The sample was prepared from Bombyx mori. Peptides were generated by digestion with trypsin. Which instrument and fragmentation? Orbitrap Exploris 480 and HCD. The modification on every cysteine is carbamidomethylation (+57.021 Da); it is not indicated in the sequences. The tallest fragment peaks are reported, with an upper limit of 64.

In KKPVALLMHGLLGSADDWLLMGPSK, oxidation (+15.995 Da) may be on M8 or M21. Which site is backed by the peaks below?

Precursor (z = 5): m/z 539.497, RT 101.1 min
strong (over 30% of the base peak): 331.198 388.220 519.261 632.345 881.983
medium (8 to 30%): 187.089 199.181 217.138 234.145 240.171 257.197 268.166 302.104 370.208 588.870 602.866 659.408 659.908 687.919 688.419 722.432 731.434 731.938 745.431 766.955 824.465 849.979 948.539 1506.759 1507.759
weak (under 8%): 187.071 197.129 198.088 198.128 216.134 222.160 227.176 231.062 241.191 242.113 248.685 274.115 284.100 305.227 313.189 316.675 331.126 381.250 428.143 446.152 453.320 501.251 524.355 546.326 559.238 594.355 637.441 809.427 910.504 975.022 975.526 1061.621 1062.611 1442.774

site: M8 | peptide: KKPVALLM(ox)HGLLGSADDWLLMGPSK. The ion evidence from y5 at 519.261, y6 at 632.345 and b17++ at 881.983 matches a modified M8 and not a modification on M21.

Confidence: 0.99
Peak assignments: 187.071 = internal-AD; 197.129 = internal-PV; 199.181 = internal-LL-CO; 216.134 = y2-H2O; 227.176 = internal-LL; 231.062 = internal-DD; 234.145 = y2; 240.171 = b2-NH3; 242.113 = internal-GPS; 257.197 = b2; 268.166 = internal-PVA; 313.189 = y3-H2O; 316.675 = y6++; 331.126 = internal-GSAD; 331.198 = y3; 370.208 = y4-H2O; 381.250 = internal-PVAL; 388.220 = y4; 453.320 = b4; 501.251 = y5-H2O; 519.261 = y5; 524.355 = b5; 546.326 = b10++; 594.355 = b11-NH3++; 602.866 = b11++; 632.345 = y6; 637.441 = b6; 659.408 = b12++; 659.908 = b12++ M+1; 687.919 = b13++; 688.419 = b13++ M+1; 722.432 = b14-H2O++; 731.434 = b14++; 731.938 = b14++ M+1; 745.431 = y7; 766.955 = b15++; 824.465 = b16++; 881.983 = b17++; 975.022 = b18++; 975.526 = b18++ M+1